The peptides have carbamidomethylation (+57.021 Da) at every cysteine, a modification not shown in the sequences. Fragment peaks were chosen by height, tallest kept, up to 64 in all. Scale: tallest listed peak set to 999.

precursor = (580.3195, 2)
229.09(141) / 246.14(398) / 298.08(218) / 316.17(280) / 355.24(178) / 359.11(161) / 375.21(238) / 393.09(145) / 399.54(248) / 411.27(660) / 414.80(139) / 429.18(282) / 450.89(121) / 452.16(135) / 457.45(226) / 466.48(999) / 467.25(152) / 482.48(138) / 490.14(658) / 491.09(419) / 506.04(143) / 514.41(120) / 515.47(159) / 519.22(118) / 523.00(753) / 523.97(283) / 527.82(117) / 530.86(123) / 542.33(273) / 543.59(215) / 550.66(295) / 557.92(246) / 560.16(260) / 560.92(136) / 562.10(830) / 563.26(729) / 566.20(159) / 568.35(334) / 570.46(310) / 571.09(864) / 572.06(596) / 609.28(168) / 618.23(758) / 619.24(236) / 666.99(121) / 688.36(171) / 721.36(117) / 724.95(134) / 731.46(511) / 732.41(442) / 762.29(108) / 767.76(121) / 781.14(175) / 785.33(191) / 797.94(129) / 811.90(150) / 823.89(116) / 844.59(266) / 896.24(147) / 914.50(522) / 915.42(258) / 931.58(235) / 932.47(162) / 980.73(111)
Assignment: DLSLLKDEAR, secure, 99%
Modifications: none
Elemental formula: C49H86N14O18
Monoisotopic mass: 1158.6245 Da
Explained intensity: 47%
Bond coverage: 8 of 9
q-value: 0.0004
Protein: fructokinase (KP509_06G039100, A0A8T2ULY2)
Residues: 366-375
Protein's organism: Ceratopteris richardii
Precursor neutral mass: 1158.624 Da
Order taken from the database: A9-R10
Labelled peaks: 229.09 b2; 246.14 y2; 298.08 b3-H2O; 316.17 b3; 375.21 y3; 411.27 b4-H2O; 429.18 b4; 466.48 y8 2+; 490.14 y4; 523.00 y9 2+; 542.33 b5; 571.09 parent-H2O 2+; 618.23 y5; 619.24 y5 13C; 731.46 y6; 844.59 y7; 914.50 b8; 915.42 b8 13C; 931.58 y8; 932.47 y8 13C

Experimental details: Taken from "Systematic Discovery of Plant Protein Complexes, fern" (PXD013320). Taxon: Ceratopteris richardii. Frozen fronds powdered, extracted in Tris/NaCl/NP40 buffer, fractionated by SEC (BioSep SEC-s4000), SP3 bead digestion with trypsin, C18 desalting, Orbitrap Fusion data-dependent CID, 75 min gradient. Experimental condition: run type: fraction series; material: frond extract; extract: native extract, size exclusion chromatography. Proteolytic enzyme: trypsin. The instrument in this experiment was Orbitrap Fusion. Fragment tolerance: 0.5 m/z.